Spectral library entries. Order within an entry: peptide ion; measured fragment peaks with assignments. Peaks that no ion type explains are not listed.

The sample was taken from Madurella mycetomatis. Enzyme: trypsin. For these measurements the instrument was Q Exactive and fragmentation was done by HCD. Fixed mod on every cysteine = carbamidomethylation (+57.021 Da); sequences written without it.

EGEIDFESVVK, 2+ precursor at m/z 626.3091
169.061; 100 = b2-H2O
823.417; 95 = y7
246.180; 80 = y2
708.388; 75 = y6
298.103; 72 = b3-H2O
187.071; 67 = b2
147.113; 66 = y1
432.282; 63 = y4
392.144; 52 = DFE internal
479.176; 47 = DFES internal
561.324; 43 = y5
936.498; 35 = y8
316.114; 27 = b3
346.140; 25 = FES-H2O internal
159.076; 21 = a2
543.312; 20 = y5-H2O
228.170; 19 = y2-H2O
918.502; 18 = y8-H2O
364.151; 16 = FES internal
Certainty: 99%

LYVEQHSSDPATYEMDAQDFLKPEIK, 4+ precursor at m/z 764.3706
249.159; 100 = a2
486.292; 96 = y4
277.154; 68 = b2
1059.477; 41 = b9
260.196; 39 = y2
237.123; 34 = TY-CO internal
227.102; 27 = PE internal
614.391; 25 = y5
427.156; 25 = HSSD internal
265.119; 23 = TY internal
340.186; 19 = PEI internal
147.112; 18 = y1
989.562; 17 = y8
874.540; 15 = y7
1303.683; 15 = y11
293.113; 14 = YE internal
727.469; 13 = y6
468.281; 12 = y4-H2O
430.156; 12 = DAQD internal
169.097; 12 = PA internal
229.118; 11 = VE internal
247.075; 11 = MD internal
244.092; 10 = QD internal
315.130; 10 = DAQ internal
1188.665; 10 = y10
494.235; 10 = VEQH internal
201.123; 9 = VE-CO internal
1117.626; 9 = y9
596.378; 9 = y5-H2O
505.265; 9 = b4
Certainty: 90%

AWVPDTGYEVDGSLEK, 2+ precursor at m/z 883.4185
258.123; 100 = b2
230.129; 39 = a2
1409.645; 26 = y13
533.294; 21 = y5
648.317; 21 = y6
213.086; 19 = PD internal
876.425; 16 = y8
1197.569; 15 = y11
747.388; 15 = y7
215.139; 13 = LE-CO internal
663.260; 12 = PDTGYE internal
185.092; 11 = PD-CO internal
1096.523; 9 = y10
1039.503; 9 = y9
314.133; 8 = PDT internal
258.146; 7 = y2-H2O
159.091; 6 = imm(W)
243.134; 6 = LE internal
1312.597; 6 = y12
534.222; 5 = PDTGY internal
276.155; 5 = y2
858.418; 5 = y8-H2O
449.206; 5 = GYEV internal
201.125; 5 = SL internal
293.112; 5 = YE internal
159.077; 3 = TG internal
Certainty: 99%